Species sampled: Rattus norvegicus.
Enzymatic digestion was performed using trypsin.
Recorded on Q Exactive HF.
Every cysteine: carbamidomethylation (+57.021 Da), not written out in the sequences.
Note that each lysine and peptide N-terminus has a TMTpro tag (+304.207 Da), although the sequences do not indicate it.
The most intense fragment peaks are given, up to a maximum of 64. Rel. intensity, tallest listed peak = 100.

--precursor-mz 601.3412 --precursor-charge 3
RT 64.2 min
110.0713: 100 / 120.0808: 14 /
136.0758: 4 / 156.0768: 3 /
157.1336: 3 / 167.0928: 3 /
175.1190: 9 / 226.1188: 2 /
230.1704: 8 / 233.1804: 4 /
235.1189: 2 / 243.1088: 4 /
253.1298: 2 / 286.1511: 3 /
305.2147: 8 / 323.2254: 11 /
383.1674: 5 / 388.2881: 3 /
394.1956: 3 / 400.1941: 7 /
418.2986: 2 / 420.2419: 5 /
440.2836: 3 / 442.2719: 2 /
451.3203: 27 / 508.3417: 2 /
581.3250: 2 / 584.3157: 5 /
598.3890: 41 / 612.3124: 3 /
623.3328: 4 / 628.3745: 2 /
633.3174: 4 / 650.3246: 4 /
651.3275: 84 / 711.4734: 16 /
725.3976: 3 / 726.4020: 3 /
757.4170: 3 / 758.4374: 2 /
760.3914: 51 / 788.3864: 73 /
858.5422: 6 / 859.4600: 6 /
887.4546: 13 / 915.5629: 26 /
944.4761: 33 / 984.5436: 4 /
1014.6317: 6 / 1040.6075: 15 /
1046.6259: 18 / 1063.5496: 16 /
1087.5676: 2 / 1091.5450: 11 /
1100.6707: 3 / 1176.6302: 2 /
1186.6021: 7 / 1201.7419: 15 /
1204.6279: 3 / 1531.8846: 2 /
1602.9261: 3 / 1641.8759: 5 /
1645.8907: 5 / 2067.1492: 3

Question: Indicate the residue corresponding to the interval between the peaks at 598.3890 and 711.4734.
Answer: A residue mass of 113.0841, that of leucine or isoleucine (L/I), matches the observed gap of 113.0844.

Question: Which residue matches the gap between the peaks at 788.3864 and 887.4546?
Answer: A residue mass of 99.0684, that of valine (V), matches the observed gap of 99.0682.

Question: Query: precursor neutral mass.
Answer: That works out to 1801.002 Da: (m/z − 1.00728) × 3.

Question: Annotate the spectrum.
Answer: 451.3203 -> y_1 +K, 598.3890 -> y_2 +F, 711.4734 -> y_3 +I, 858.5422 -> y_4 +F, 915.5629 -> y_5 +G, 1014.6317 -> y_6 +V, 420.2419 -> b_1 +D, 651.3275 -> b_4 +SSG, 788.3864 -> b_5 +H, 887.4546 -> b_6 +V, 944.4761 -> b_7 +G, 1091.5450 -> b_8 +F, 1204.6279 -> b_9 +I, 633.3174 -> b_4-18, 623.3328 -> a_4, 760.3914 -> a_5, 859.4600 -> a_6, 1063.5496 -> a_8, 1176.6302 -> a_9, 110.0713 -> imm H, 120.0808 -> imm F, 305.2147 -> cleaved tag

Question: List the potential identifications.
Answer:
1) DSSGHVGFIFK (confidence 99%)

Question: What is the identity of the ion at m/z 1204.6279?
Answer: The ion b_9 gives the peak at m/z 1204.6279; it corresponds to the first 9 residues (DSSGHVGFI), charge 1+.